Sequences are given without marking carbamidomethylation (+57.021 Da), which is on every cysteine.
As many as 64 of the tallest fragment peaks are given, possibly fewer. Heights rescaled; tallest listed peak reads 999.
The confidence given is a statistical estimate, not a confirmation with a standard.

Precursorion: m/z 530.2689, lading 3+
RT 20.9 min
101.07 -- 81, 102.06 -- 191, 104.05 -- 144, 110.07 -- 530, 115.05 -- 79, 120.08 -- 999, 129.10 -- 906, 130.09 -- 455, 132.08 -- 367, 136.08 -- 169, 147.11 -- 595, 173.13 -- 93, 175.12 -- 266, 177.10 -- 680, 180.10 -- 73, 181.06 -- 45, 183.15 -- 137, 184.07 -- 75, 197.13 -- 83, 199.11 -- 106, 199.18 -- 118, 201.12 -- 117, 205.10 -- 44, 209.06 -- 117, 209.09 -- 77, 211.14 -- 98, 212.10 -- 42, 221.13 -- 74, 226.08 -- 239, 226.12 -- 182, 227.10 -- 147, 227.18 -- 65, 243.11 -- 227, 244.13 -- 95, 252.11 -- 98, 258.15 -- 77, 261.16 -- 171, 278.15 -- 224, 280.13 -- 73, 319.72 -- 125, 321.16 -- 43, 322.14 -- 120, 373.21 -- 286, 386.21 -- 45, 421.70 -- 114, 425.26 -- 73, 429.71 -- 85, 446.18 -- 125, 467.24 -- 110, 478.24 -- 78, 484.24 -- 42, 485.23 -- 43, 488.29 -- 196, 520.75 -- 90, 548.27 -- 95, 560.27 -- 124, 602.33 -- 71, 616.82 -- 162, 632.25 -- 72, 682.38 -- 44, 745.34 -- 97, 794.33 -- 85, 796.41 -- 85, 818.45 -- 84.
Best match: NQLLADHGHNPLMK via the M+1 peak - tentative; or N[Deamidated]QLLADHGHNPLMK - speculative; or NQ[Deamidated]LLADHGHNPLMK - speculative
Protein's organism: Homo sapiens
Matched peaks (top candidate): 147.11 y1, 278.15 y2, 488.29 y4, 602.33 y5, 796.41 y7, 467.24 y8^2+, 560.27 y10^2+, 616.82 y11^2+, 243.11 b2, 129.10 y1-18, 130.09 y1-17, 226.08 b2-17, 485.23 b9-17^2+, 101.07 imm Q, 104.05 imm M, 110.07 imm H

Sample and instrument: Source organism: Homo sapiens. The sample: strain: HUVEC (primary human umbilical vein endothelial cells); material: endothelial cells; extract: cytoplasmic protein fraction; treatment: untreated control; method: Q Exactive, data-dependent acquisition, label-free. Enzyme used for proteolysis: trypsin. Fragmentation used: HCD.